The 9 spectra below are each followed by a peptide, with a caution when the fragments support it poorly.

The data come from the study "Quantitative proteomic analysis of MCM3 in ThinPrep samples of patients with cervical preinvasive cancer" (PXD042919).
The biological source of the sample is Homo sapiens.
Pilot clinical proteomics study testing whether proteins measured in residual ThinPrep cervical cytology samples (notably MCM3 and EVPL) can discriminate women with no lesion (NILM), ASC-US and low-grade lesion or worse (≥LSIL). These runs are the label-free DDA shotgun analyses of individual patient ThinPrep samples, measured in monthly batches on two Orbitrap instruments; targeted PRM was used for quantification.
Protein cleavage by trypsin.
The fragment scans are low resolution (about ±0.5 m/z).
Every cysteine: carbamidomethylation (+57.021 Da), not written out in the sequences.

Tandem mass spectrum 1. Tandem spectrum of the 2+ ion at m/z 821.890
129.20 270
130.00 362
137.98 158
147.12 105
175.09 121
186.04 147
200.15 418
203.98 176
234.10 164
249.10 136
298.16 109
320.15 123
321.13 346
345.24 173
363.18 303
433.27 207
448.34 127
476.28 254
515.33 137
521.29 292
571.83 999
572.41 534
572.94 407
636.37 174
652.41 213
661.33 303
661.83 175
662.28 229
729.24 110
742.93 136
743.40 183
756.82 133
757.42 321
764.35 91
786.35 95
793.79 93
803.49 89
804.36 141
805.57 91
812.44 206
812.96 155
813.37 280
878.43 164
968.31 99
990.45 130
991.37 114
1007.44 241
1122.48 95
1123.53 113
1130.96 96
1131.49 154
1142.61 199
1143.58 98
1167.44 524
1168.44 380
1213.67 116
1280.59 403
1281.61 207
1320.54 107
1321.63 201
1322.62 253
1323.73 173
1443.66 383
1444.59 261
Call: AKYICENQDSISSK [confident, 99%]
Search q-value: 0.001
Source protein: Albumin (ALB, P02768)
Organism: Homo sapiens
Neutral mass: 1641.765 Da
Cleavage: one end was not made by the enzyme
Peak annotations: 1167.44 is y10, 200.15 is b2, 1280.59 is y11, 1443.66 is y12, 1168.44 is y10 M+1, 321.13 is y3, 363.18 is b3, 521.29 is y5, 1444.59 is y12 M+1, 476.28 is b4, 1322.62 is b11, 1007.44 is y9 or b8, 1281.61 is y11 M+1, 661.83 is b11^2, 636.37 is y6 or b5, 345.24 is b3-18, 1323.73 is b11 M+1, 878.43 is y8, 234.10 is y2, 812.96 is prec-18^2, 990.45 is b8-17 or y9-17, 448.34 is a4, 147.12 is y1, 786.35 is y13^2, 1122.48 is b9, 764.35 is y7

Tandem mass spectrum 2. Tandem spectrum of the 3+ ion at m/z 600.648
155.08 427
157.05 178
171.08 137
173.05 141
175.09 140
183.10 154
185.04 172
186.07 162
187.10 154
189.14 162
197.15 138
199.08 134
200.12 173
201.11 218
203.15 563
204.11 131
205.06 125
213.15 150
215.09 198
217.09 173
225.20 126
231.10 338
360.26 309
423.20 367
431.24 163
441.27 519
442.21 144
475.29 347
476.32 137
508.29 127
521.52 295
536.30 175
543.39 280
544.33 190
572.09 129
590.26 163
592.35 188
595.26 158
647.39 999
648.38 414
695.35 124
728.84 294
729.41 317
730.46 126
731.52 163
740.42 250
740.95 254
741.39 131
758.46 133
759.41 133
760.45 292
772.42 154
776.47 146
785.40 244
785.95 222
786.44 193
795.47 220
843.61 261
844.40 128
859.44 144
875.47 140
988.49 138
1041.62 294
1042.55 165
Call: VMLGE(+14.02)TNPADSKPGTIR [possible, 40%]
Neutral mass: 1798.922 Da
Peak annotations: 203.15 is a2, 231.10 is b2, 521.52 is y10^2, 728.84 is y14^2, 1041.62 is y10, 543.39 is y5, 785.40 is y15^2, 157.05 is y1-18, 213.15 is b2-18, 175.09 is y1, 758.46 is y7, 759.41 is b7

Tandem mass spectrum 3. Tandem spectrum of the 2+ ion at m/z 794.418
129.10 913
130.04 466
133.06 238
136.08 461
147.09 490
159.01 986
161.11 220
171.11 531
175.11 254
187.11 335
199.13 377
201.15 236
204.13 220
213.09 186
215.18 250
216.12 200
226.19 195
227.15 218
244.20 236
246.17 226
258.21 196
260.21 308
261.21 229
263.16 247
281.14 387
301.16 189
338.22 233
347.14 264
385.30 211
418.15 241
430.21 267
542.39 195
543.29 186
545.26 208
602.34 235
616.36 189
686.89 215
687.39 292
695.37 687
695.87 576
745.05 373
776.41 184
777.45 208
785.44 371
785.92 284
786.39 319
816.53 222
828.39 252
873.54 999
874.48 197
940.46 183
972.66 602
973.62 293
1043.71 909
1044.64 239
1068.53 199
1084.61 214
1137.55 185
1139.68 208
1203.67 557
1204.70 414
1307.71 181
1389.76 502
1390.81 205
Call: VVWCAVGEQELR(+14.02)K [likely, 75%]; else VVWCAVGEQE(+14.02)LRK [unlikely, 10%]
The doubt is over which residue is modified.
Source protein: Lactotransferrin (LTF, P02788)
Organism: Homo sapiens
Neutral mass: 1586.821 Da
Peak annotations (top candidate): 873.54 is y7, 159.01 is imm(W), 129.10 is y1-18, 1043.71 is y9, 695.37 is y11^2, 972.66 is y8, 1203.67 is y10, 171.11 is a2, 1389.76 is y11, 147.09 is y1, 1204.70 is y10 M+1, 199.13 is b2, 745.05 is y12^2, 785.44 is prec-18^2, 973.62 is y8 M+1, 687.39 is y5, 430.21 is y3, 1044.64 is y9 M+1, 602.34 is y10^2, 816.53 is y6, 385.30 is b3, 545.26 is b4, 1390.81 is y11 M+1, 874.48 is y7 M+1, 542.39 is y4-17, 616.36 is b5

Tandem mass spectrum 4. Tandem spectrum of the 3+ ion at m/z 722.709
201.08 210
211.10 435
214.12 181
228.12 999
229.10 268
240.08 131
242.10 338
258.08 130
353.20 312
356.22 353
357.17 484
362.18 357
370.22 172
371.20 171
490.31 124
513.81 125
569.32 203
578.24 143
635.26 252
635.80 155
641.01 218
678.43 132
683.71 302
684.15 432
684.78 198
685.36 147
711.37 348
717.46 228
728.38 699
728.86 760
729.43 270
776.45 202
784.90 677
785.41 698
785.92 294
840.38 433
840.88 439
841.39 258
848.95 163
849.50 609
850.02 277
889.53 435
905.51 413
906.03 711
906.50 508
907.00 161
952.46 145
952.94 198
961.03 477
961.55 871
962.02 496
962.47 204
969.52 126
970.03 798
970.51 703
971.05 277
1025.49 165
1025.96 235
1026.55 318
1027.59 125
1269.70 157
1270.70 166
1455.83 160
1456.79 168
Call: VQQLQISVDQ(+0.98)HGDNLKNTK [unlikely, 35%]; else VQQ(+0.98)LQISVDQHGDNLKNTK [unlikely, 30%]; else VQQLQ(+0.98)ISVDQHGDNLKNTK [unlikely, 30%]
The doubt is over which residue is modified.
Source protein: Keratin, type II cytoskeletal 4 (KRT4, P19013)
Organism: Homo sapiens
Neutral mass: 2165.105 Da
Peak annotations (top candidate): 228.12 is b2, 970.03 is y17^2, 728.86 is y13^2, 906.03 is y16^2, 785.41 is y14^2, 849.50 is y15^2, 211.10 is b2-17, 889.53 is y8, 362.18 is y3, 356.22 is b3, 1026.55 is y9, 717.46 is y6, 569.32 is a5 or y10-18^2, 776.45 is y14-18^2, 1456.79 is y13, 1270.70 is y11, 1025.49 is y18-17^2 or y18-18^2, 635.80 is y11^2, 578.24 is y10^2, 513.81 is y9^2, 1027.59 is y9 M+1, 490.31 is y4

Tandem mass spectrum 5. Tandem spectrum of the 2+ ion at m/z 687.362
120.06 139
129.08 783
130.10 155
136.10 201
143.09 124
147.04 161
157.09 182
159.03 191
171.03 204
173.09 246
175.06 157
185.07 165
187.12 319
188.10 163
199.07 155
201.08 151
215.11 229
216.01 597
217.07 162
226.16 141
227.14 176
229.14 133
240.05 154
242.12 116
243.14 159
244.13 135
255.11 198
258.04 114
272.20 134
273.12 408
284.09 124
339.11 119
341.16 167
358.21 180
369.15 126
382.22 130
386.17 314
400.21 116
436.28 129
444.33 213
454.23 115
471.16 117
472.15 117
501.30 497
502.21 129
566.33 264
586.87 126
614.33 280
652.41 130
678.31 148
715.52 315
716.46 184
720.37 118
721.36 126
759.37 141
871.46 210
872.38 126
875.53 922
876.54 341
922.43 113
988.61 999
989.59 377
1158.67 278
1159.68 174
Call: NTGIICTIGPASR(+14.02) [possible, 55%]
Neutral mass: 1372.709 Da
Peak annotations: 988.61 is y9, 875.53 is y8, 216.01 is b2, 501.30 is y5, 273.12 is b3, 989.59 is y9 M+1, 876.54 is y8 M+1, 715.52 is y7, 386.17 is b4, 614.33 is y6, 1158.67 is y11, 444.33 is y4, 255.11 is b3-18, 716.46 is y7 M+1, 358.21 is a4 or y7^2, 1159.68 is y11 M+1, 199.07 is b2-17, 678.31 is prec-18^2, 502.21 is y5 M+1, 369.15 is b4-17

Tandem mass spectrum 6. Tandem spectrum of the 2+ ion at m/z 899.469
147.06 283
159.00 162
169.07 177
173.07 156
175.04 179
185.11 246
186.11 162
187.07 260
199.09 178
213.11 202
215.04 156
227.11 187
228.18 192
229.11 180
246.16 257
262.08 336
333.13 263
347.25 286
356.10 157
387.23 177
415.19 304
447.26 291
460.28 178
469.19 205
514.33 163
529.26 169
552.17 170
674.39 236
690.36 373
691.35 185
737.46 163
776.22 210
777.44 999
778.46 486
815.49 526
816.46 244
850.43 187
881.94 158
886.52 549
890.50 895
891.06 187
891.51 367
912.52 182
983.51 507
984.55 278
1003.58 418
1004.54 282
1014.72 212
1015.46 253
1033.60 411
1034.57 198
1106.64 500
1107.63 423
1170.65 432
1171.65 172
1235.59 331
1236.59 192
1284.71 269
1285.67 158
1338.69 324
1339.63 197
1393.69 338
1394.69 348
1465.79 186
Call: none found
Neutral mass: 1796.923 Da

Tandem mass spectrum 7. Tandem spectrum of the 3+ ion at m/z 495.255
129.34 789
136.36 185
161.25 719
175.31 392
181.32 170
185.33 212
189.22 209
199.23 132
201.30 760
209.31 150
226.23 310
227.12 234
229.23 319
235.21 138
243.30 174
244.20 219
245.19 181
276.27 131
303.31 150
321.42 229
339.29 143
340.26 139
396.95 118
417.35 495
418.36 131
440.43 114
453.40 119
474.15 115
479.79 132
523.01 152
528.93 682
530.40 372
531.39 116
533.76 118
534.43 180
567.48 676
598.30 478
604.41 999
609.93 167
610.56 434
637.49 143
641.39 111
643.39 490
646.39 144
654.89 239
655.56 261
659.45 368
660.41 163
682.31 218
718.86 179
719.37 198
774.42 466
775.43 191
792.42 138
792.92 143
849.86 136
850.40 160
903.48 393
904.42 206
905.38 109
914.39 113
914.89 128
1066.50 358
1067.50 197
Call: unknown
Neutral mass: 1482.743 Da

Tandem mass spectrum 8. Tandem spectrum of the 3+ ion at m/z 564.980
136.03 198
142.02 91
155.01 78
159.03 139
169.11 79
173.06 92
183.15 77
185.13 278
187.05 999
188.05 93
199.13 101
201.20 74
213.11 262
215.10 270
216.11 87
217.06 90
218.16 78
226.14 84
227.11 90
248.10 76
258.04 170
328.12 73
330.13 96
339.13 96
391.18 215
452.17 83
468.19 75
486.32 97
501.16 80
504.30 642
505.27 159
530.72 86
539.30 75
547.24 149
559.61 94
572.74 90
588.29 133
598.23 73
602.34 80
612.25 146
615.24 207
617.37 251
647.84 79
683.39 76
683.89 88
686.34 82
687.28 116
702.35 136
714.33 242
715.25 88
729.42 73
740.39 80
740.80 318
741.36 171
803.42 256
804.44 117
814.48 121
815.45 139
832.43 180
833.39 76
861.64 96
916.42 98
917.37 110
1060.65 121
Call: KGTDVNVFNTILTTR(+14.02) [probable, 85%]
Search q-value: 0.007
Source protein: Annexin A1 (ANXA1, P04083)
Organism: Homo sapiens
Neutral mass: 1691.918 Da
Peak annotations: 504.30 is y4, 617.37 is y5, 714.33 is b7, 391.18 is y3, 615.24 is b6, 832.43 is y7, 505.27 is y4 M+1, 815.45 is y7-17, 702.35 is b13^2, 814.48 is y7-18, 715.25 is b7 M+1, 501.16 is b5, 169.11 is b2-17, 833.39 is y7 M+1, 598.23 is b6-17

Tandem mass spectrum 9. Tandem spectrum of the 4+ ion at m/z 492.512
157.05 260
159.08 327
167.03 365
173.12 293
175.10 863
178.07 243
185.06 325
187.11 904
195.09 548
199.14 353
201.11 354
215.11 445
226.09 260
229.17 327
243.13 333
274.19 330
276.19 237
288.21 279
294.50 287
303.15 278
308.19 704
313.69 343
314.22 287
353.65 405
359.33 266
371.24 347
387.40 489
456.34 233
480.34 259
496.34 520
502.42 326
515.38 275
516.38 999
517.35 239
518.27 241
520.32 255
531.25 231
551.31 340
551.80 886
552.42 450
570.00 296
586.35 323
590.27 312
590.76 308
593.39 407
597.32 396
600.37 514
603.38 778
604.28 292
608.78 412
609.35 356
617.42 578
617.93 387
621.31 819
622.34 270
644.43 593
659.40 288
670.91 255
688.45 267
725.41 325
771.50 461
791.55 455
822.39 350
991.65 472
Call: LGHPDTLNQGE(+14.02)FKELVR [probable, 85%]
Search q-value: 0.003
Source protein: Protein S100-A9 (S100A9, P06702)
Organism: Homo sapiens
Neutral mass: 1966.019 Da
Peak annotations: 516.38 is y4, 175.10 is y1, 621.31 is b6, 308.19 is b3, 644.43 is y5, 617.42 is y10^2, 496.34 is y8^2, 387.40 is y3, 991.65 is y8, 791.55 is y6, 274.19 is y2, 622.34 is b6 M+1, 157.05 is y1-18, 520.32 is b5